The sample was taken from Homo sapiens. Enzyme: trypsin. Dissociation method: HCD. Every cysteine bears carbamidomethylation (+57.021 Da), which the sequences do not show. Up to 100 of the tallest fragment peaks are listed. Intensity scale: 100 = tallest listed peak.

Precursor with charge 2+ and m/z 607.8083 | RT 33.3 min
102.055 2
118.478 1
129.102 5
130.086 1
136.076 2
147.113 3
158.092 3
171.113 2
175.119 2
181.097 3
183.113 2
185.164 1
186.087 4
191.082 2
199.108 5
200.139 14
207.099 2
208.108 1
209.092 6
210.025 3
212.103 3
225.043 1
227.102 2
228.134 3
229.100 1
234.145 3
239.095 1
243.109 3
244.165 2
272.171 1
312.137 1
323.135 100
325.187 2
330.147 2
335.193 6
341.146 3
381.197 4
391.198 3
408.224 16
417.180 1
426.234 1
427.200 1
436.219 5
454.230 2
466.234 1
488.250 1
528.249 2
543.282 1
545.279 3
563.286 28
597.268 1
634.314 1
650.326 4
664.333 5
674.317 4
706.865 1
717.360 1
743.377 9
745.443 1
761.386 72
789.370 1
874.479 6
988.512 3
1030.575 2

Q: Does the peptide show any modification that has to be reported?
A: Modifications to report: none.

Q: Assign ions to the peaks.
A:
147.113: y1
234.145: y2
335.193: y3
466.234: y4
563.286: y5
664.333: y6
761.386: y7
381.197: y7²⁺
988.512: y9
543.282: y10²⁺
227.102: b2
341.146: b3
454.230: b4
129.102: y1-H2O
130.086: y1-NH3
545.279: y5-H2O
743.377: y7-H2O
209.092: b2-H2O
323.135: b3-H2O
436.219: b4-H2O
634.314: b6-H2O
102.055: a1
199.108: a2
426.234: a4
200.139: NL-CO internal
212.103: PN internal
228.134: NL internal
229.100: PM internal
312.137: TPM-H2O internal
325.187: PNL internal
330.147: TPM internal
417.180: PMTS internal
427.200: PTPM internal
528.249: PTPMT internal

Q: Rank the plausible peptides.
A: EPNLPTPMTSK
Estimated probability: 99%
Alternatives: nothing close